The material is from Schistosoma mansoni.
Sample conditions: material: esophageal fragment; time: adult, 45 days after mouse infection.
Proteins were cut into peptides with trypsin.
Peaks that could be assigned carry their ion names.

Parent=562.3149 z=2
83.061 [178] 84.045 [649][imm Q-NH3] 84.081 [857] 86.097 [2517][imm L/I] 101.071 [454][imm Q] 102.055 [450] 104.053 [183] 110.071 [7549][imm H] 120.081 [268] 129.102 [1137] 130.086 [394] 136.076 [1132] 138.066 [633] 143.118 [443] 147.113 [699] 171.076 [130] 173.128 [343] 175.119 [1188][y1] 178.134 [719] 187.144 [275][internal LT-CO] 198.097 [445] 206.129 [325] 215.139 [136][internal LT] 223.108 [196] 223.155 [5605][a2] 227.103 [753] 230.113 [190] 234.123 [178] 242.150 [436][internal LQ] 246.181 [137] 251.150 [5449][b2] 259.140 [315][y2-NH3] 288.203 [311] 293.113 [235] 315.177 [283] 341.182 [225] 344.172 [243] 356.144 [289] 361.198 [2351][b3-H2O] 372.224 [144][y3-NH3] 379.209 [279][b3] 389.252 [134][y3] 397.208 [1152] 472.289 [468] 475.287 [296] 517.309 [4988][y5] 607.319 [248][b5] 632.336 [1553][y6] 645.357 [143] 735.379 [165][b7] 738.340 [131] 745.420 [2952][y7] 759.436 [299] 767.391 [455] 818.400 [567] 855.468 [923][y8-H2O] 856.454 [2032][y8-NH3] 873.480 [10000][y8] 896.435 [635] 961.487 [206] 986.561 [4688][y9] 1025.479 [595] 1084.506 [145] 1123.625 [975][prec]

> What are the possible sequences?
1. HLQLDGALTR (99%)

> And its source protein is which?
Putative talin (G4V654), residues 1197 to 1206 (not unique: other genes encoding it, 2).